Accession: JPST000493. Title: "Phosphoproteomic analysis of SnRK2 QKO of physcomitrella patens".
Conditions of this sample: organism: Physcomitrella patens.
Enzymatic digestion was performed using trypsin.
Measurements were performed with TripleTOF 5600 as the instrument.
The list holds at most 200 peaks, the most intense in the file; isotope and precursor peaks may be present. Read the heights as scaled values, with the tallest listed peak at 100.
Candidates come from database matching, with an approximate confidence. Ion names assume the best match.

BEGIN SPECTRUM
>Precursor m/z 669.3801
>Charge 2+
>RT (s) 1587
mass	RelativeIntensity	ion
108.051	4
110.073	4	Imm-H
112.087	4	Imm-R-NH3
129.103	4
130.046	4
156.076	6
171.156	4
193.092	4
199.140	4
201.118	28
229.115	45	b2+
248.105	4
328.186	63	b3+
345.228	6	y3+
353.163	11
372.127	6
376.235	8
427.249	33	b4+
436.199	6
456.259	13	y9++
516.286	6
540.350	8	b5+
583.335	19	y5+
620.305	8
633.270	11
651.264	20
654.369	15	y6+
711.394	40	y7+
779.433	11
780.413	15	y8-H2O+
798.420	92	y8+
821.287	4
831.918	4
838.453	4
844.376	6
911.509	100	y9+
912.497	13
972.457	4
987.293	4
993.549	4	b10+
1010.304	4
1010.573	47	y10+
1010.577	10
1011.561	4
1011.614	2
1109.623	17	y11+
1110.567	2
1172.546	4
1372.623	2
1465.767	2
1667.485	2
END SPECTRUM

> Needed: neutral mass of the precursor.
1336.746 Da, obtained as 2 × (m/z − 1.00728).

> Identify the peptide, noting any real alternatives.
1. DIVVLSGAHTLGR, 0.99

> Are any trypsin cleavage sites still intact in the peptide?
Zero missed sites.